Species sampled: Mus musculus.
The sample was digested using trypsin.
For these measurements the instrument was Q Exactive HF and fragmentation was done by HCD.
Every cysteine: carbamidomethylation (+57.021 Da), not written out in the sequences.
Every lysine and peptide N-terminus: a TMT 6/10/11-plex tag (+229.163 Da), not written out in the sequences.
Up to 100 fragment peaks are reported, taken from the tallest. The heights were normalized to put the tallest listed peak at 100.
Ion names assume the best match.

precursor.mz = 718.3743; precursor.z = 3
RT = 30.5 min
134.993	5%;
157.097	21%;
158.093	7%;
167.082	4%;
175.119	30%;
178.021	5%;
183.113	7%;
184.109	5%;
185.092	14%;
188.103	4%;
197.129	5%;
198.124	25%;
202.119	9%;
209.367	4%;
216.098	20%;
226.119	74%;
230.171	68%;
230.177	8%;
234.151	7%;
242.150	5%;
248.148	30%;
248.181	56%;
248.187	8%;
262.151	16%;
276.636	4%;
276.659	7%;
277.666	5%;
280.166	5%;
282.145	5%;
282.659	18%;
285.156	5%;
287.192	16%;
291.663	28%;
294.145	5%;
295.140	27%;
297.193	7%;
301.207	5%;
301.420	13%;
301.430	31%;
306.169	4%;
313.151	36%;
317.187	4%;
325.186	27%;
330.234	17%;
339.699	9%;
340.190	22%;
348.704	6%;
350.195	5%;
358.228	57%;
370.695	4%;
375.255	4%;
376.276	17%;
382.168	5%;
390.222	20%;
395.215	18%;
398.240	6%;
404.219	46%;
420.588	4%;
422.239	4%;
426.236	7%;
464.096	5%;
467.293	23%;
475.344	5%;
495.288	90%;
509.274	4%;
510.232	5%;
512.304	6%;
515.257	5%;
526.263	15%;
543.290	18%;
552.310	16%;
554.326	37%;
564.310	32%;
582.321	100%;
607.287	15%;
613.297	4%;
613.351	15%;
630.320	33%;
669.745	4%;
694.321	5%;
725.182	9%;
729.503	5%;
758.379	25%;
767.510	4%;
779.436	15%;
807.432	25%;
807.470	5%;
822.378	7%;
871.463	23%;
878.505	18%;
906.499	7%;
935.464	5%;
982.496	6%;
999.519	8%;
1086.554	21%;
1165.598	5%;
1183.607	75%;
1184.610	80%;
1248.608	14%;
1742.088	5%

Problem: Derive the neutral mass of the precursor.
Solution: M = (m/z − 1.00728) × 3 = 2152.101 Da.

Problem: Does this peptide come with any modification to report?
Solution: Yes, it is modified: oxidation on M15.

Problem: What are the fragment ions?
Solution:
m/z 175.119: y1 +R
m/z 262.151: y2 +S
m/z 510.232: y4 +M[+15.9949]T
m/z 607.287: y5 +P
m/z 694.321: y6 +S
m/z 822.378: y7 +Q
m/z 935.464: y8 +L
m/z 287.192: b1 +G
m/z 358.228: b2 +A
m/z 495.288: b3 +H
m/z 248.148: b3²⁺
m/z 582.321: b4 +S
m/z 291.663: b4²⁺
m/z 340.190: b5²⁺ +P
m/z 807.432: b6 +Q
m/z 404.219: b6²⁺
m/z 906.499: b7 +V
m/z 158.093: y1-NH3
m/z 543.290: y5-CH4SO
m/z 295.140: y5-H2O²⁺
m/z 630.320: y6-CH4SO
m/z 758.379: y7-CH4SO
m/z 871.463: y8-CH4SO
m/z 999.519: y9-CH4SO
m/z 1086.554: y10-CH4SO
m/z 1183.607: y11-CH4SO
m/z 564.310: b4-H2O
m/z 282.659: b4-H2O²⁺
m/z 395.215: b6-H2O²⁺
m/z 330.234: a2
m/z 467.293: a3
m/z 554.326: a4
m/z 779.436: a6
m/z 878.505: a7
m/z 313.151: internal SPQ
m/z 325.186: internal PQV
m/z 422.239: internal PQVP
m/z 426.236: internal PSQL
m/z 509.274: internal PQVPS
m/z 230.171: intact tag
m/z 1184.610: y11-CH4SO iso1

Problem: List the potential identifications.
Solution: GAHSPQVPSQLQSPM[+15.9949]TSR, very strong, 99%